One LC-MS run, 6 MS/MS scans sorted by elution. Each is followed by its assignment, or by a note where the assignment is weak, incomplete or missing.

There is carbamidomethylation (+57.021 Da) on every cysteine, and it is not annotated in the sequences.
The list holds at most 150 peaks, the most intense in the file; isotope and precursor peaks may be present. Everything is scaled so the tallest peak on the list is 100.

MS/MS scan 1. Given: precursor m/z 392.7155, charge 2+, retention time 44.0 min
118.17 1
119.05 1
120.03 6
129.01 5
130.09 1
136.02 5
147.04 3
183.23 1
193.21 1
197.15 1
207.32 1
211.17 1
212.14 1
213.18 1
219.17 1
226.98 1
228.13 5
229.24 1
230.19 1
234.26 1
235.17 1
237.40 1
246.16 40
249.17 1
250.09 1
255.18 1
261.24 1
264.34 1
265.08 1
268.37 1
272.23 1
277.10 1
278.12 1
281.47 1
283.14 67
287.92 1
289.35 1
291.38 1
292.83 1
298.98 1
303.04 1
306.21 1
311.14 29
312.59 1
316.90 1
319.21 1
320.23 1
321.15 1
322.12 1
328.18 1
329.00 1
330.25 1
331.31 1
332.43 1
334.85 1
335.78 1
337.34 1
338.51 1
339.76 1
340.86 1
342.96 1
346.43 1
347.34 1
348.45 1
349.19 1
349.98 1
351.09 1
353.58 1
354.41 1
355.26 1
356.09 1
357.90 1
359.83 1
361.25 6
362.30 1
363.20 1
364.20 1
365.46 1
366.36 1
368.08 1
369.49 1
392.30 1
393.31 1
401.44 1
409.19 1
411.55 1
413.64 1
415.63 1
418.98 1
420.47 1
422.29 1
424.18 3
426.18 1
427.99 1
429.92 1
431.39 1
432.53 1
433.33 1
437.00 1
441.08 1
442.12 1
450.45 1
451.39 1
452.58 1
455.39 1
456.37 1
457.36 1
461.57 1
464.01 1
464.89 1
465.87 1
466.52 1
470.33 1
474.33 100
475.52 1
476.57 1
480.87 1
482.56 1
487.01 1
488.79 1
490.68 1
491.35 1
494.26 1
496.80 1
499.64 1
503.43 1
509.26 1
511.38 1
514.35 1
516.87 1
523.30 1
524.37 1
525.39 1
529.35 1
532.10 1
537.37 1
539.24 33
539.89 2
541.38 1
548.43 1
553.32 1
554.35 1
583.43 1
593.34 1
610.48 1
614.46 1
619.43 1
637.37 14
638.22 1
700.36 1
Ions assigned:
- y1 +K, 147.04
- y2 +V, 246.16
- y3 +D, 361.25
- y4 +I, 474.33
- b3 +[Formyl]-GPQ, 311.14
- b4 +I, 424.18
- b5 +D, 539.24
- y1-H2O, 129.01
- y2-H2O, 228.13
- a3, 283.14
- y3 M+1, 362.30
- y4 M+1, 475.52
Sequences that fit:
1. [Formyl]-GPQIDVK	fairly high, 90%
Precursor mass error: +4.8 ppm
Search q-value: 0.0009
Organism: Rattus norvegicus

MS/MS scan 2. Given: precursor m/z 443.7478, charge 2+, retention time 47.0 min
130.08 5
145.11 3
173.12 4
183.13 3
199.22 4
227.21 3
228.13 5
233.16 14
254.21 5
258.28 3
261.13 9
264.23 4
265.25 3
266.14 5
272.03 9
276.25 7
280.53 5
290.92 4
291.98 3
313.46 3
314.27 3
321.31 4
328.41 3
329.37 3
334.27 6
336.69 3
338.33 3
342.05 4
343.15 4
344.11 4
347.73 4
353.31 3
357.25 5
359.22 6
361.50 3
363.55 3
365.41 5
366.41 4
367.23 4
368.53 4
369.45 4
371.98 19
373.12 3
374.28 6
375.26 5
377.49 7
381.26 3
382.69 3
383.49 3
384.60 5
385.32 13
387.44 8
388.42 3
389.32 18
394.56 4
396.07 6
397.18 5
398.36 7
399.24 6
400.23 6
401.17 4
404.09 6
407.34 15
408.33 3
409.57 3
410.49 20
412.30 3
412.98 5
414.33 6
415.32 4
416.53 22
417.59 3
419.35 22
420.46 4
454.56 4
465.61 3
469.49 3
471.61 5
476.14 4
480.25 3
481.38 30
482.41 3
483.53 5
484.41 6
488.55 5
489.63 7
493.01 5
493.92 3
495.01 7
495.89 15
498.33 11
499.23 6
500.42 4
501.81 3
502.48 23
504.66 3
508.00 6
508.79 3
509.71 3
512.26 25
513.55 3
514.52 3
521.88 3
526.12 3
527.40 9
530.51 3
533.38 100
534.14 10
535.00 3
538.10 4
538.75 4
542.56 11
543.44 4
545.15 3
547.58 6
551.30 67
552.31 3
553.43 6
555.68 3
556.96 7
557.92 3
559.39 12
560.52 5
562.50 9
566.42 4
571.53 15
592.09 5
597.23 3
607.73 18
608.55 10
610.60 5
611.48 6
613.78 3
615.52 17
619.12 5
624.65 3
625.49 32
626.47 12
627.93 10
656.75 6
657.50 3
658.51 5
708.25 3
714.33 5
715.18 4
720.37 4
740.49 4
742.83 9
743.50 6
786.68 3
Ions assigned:
- y2 +EK, 276.25
- y3 +L, 389.32
- y4 +L, 502.48
- y5 +I, 615.52
- b3 +[Formyl]-DQI, 385.32
- b4 +L, 498.33
- b5 +L, 611.48
- b6 +E, 740.49
- b2-H2O, 254.21
- b4-NH3, 481.38
- a3, 357.25
- b4-NH3 M+1, 482.41
Sequences that fit:
1. [Formyl]-DQILLEK	very low, 35%

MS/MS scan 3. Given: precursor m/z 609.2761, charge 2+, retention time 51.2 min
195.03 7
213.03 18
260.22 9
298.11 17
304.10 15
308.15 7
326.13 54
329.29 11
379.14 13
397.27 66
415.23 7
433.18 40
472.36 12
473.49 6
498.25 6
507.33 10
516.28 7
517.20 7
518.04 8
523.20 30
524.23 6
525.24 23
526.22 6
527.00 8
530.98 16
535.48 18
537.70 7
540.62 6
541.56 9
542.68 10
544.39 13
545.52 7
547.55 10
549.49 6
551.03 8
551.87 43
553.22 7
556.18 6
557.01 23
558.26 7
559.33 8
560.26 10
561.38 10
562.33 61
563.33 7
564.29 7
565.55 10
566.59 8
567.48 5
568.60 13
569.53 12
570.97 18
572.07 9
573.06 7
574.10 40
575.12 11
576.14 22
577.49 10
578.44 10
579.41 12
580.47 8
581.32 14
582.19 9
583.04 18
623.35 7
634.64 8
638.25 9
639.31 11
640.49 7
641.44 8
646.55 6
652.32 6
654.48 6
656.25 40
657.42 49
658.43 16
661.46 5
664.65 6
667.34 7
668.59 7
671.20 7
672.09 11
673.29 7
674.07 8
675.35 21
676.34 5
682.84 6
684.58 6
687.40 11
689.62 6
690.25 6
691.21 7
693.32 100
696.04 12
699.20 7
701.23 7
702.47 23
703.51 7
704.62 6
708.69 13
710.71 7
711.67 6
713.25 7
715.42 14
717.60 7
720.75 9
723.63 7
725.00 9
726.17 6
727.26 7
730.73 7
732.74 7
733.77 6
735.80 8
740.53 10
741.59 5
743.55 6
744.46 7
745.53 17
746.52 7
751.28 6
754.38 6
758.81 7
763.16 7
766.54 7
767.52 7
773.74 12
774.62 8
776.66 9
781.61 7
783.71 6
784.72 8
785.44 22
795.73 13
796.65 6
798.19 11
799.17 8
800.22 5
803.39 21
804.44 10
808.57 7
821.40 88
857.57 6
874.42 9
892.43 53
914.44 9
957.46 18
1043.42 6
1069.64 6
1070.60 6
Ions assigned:
- y2 +ER, 304.10
- y3 +E, 433.18
- y4 +E, 562.33
- y5 +M, 693.32
- y6 +Q, 821.40
- y7 +A, 892.43
- y9²⁺ +PL, 551.87
- b2 +[Formyl]-SP, 213.03
- b3 +L, 326.13
- b4 +A, 397.27
- b5 +Q, 525.24
- b6 +M, 656.25
- b7 +E, 785.44
- b8 +E, 914.44
- b9 +E, 1043.42
- y3-H2O, 415.23
- y5-H2O, 675.35
- y6-H2O, 803.39
- y7-H2O, 874.42
- b2-H2O, 195.03
- b3-H2O, 308.15
- b4-H2O, 379.14
- b5-H2O, 507.33
- b6-H2O, 638.25
- b6-NH3, 639.31
- a3, 298.11
- b5 M+1, 526.22
- y4 M+1, 563.33
- y6-H2O M+1, 804.44
Sequences that fit:
1. [Formyl]-SPLAQMEEER	fairly high, 85%
Precursor mass error: -1.4 ppm
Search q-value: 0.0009

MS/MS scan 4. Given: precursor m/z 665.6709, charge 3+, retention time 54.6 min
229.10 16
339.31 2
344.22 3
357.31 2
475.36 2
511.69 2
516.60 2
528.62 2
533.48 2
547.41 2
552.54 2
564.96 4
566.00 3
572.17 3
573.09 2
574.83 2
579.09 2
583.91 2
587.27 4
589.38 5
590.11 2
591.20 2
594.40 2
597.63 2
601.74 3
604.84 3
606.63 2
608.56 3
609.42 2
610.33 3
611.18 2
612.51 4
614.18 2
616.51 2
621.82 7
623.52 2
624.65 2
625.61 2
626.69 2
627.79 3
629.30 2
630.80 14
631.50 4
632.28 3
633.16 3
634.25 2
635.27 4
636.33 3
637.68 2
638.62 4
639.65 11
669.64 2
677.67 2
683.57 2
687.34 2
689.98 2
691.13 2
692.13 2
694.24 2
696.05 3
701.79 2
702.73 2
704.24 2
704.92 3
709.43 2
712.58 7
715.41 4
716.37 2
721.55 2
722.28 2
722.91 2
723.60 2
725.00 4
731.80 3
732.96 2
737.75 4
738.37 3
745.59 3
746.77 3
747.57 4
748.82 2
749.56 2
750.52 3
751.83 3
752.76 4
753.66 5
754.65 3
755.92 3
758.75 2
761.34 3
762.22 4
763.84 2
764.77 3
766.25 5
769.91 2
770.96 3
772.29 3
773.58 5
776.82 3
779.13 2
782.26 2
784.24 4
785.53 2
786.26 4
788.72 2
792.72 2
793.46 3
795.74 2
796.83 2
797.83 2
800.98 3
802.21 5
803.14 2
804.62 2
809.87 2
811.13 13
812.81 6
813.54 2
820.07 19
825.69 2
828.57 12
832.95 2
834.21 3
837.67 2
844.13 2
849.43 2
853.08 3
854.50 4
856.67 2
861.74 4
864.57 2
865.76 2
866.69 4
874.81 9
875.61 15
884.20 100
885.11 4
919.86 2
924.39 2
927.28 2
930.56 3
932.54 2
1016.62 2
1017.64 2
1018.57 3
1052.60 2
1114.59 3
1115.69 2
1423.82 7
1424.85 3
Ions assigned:
- y2 +PL, 229.10
- b6, 587.27
- b7 +Q, 715.41
- b9 +SQ, 930.56
- b11 +AL, 1114.59
- b14 +HAT, 1423.82
- b16²⁺ +SQ, 820.07
- b17²⁺ +Q, 884.20
- b16-H2O²⁺, 811.13
- b17-H2O²⁺, 874.81
- b7 M+1, 716.37
- b11 M+1, 1115.69
- b14 M+1, 1424.85
Sequences that fit:
1. AAMEALQSQALHATSQQPL	high, 99%
Precursor mass error: +0.9 ppm
Organism: Rattus norvegicus

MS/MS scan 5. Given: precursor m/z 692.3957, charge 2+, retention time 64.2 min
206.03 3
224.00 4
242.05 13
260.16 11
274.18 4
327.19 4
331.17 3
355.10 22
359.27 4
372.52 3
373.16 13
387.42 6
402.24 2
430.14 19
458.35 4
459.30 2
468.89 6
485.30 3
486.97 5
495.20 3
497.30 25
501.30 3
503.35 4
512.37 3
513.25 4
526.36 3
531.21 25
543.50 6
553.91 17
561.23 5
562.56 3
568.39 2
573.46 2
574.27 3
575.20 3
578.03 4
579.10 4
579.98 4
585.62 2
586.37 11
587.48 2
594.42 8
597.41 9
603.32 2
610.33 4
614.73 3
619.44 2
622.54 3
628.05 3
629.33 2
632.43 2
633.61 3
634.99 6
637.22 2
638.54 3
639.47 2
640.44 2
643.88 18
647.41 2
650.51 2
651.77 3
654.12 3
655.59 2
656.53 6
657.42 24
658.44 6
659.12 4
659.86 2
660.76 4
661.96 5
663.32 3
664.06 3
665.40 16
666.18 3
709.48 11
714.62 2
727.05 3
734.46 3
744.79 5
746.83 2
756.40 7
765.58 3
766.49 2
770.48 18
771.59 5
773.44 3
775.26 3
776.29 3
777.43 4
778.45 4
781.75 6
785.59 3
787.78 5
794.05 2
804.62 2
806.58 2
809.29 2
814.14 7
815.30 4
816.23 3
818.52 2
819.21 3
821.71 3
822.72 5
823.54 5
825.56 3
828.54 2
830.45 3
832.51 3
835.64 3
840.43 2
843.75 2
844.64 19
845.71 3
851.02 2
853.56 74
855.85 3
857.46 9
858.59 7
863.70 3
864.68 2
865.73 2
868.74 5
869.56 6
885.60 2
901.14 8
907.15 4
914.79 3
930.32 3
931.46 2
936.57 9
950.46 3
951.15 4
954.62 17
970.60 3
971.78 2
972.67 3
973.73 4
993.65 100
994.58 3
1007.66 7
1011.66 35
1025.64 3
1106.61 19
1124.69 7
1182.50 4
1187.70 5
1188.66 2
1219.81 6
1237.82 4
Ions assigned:
- y3 +VLK, 359.27
- y6 +NLA, 657.42
- y8 +PV, 853.56
- y9 +T, 954.62
- y10 +G, 1011.66
- b4, 373.16
- b5 +G, 430.14
- b6 +T, 531.21
- y5-NH3, 526.36
- y6-NH3, 640.44
- y9-H2O, 936.57
- y10-H2O, 993.65
- y10-H2O²⁺, 497.30
- y11-H2O²⁺, 553.91
- y12-H2O²⁺, 597.41
- b3-H2O, 242.05
- b4-H2O, 355.10
- b6-H2O, 513.25
- b8-H2O, 709.48
- b12-H2O, 1106.61
- y2 or b3, 260.16
- y6 M+1, 658.44
Sequences that fit:
1. [Formyl]-GSSLGTPVNLAVLK	low, 55%
2. GSS[Formyl]LGTPVNLAVLK	very low, 15%
3. GS[Formyl]SLGTPVNLAVLK	very low, 15%
These differ only in where the modification sits.
Organism: Rattus norvegicus

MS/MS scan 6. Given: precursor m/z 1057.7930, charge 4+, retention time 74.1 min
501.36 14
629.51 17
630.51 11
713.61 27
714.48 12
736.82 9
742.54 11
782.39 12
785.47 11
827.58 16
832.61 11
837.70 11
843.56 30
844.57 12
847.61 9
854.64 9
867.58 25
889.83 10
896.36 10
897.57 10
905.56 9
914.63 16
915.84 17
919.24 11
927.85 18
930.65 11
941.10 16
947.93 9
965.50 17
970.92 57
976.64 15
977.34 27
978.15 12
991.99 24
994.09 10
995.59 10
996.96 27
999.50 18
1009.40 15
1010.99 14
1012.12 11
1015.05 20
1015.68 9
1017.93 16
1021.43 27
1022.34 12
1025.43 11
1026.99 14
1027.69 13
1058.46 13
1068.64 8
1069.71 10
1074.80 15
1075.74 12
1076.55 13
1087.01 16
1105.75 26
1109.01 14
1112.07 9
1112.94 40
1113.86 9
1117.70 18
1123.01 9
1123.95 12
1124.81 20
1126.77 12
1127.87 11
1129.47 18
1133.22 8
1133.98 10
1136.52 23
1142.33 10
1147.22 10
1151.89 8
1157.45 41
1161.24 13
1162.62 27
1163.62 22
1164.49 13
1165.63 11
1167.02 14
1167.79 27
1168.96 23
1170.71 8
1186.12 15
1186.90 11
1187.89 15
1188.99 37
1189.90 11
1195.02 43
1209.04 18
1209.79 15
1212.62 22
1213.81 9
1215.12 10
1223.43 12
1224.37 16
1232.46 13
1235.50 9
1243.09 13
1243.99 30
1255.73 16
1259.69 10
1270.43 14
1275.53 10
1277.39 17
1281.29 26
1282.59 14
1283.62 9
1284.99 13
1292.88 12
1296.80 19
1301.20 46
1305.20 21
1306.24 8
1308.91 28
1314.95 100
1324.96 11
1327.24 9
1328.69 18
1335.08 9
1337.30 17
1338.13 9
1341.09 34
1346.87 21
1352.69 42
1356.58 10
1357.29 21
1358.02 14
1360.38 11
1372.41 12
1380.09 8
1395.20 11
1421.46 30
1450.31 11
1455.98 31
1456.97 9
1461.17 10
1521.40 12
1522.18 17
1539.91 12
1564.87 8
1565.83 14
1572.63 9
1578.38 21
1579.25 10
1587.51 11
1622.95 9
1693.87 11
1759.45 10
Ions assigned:
- y7, 843.56
- y9 +CA, 1074.80
- y10 +L, 1187.89
- b8, 970.92
- b10 +SH, 1195.02
- b19²⁺, 1112.94
- b24²⁺, 1421.46
- b25-H2O²⁺, 1455.98
- y7 M+1, 844.57
- y9 M+1, 1075.74
Sequences that fit:
1. LQQVLQMESHIQ[Deamidated]STSDRIQFNDLQSLLCATLQNVLR	very low, 20%
2. LQ[Deamidated]QVLQMESHIQSTSDRIQFNDLQSLLCATLQNVLR	very low, 20%
3. LQQ[Deamidated]VLQMESHIQSTSDRIQFNDLQSLLCATLQNVLR	very low, 20%
4. LQQVLQ[Deamidated]MESHIQSTSDRIQFNDLQSLLCATLQNVLR	very low, 20%
These differ only in where the modification sits.

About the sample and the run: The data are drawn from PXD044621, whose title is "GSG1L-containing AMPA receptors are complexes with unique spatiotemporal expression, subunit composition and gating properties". organism=Rattus norvegicus. Conditions of this sample: material: brain membranes; extract: affinity purified protein complexes, in-gel tryptic digest. Protein digestion was performed with trypsin. The peptides were measured on LTQ Orbitrap Elite. Low-resolution MS/MS; allow 0.5 m/z on fragment masses.